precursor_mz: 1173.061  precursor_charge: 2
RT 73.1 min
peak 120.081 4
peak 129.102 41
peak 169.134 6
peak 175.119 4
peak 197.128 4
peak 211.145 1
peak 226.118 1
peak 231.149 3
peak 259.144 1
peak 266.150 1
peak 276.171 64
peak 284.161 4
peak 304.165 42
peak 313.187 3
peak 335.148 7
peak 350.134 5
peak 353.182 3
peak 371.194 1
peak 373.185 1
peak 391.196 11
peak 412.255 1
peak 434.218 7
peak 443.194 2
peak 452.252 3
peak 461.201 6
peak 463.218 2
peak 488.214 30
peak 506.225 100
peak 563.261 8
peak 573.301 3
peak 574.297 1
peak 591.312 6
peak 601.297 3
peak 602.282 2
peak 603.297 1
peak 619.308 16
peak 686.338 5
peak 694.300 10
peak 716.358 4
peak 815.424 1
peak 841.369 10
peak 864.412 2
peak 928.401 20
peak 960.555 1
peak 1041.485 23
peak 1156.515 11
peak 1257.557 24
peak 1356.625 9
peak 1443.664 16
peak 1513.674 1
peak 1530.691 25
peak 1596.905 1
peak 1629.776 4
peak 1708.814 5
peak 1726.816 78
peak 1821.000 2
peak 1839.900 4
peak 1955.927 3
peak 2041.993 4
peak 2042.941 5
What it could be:
1. (cam)-VFSDLPVSSVTDLSFMEVC(cam)R (confidence 0.70)
2. anything else (confidence 0.30)
Neutral mass: 2344.107 Da
Ion assignments:
175.119,y1
335.148,y2
434.218,y3
563.261,y4
694.300,y5
841.369,y6
928.401,y7
1041.485,y8
1156.515,y9
1257.557,y10
1356.625,y11
1443.664,y12
1530.691,y13
1629.776,y14
1726.816,y15
1839.900,y16
304.165,b2
391.196,b3
506.225,b4
619.308,b5
716.358,b6
815.424,b7
1513.674,y13-NH3
1708.814,y15-H2O
373.185,b3-H2O
488.214,b4-H2O
601.297,b5-H2O
129.102,a1
276.171,a2
591.312,a5
169.134,int PV-CO
197.128,int PV
211.145,int LP
266.150,int PVS-H2O
284.161,int PVS
350.134,int FSD
371.194,int PVSS
463.218,int FSDL
120.081,immonium F

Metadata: Protease used: trypsin. Acquisition details: instrument Q Exactive Plus, fragmentation HCD.